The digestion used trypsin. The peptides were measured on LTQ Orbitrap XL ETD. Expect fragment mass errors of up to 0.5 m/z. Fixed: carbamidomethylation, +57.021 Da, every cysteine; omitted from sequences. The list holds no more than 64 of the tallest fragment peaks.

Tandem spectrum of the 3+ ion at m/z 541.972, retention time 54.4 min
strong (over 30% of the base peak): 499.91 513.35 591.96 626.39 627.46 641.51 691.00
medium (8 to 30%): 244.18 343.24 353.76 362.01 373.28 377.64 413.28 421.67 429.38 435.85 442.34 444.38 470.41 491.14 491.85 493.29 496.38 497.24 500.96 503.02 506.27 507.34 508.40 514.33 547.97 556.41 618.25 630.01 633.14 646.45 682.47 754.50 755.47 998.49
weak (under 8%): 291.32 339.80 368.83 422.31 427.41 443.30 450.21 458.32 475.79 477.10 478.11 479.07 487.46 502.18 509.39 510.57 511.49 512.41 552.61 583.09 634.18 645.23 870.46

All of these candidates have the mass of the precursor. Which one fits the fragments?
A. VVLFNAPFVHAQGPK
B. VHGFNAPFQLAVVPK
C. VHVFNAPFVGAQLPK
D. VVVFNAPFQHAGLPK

B: VHGFNAPFQLAVVPK. Compare the matched b and y ions: 8 for A, 16 for B, 8 for C and 4 for D.

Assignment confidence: 99%
Peak identities: 244.18 -> y2 | 343.24 -> y3 | 377.64 -> y7^2 | 413.28 -> a4 | 435.85 -> b8^2 | 442.34 -> y4 | 443.30 -> y4 iso1 | 499.91 -> b9^2 or y9^2 | 513.35 -> y5 | 514.33 -> y5 iso1 | 556.41 -> b10^2 | 591.96 -> b11^2 | 626.39 -> y6 | 627.46 -> y6 iso1 | 641.51 -> b12^2 | 691.00 -> b13^2 | 754.50 -> y7 | 755.47 -> y7 iso1 | 870.46 -> b8 | 998.49 -> b9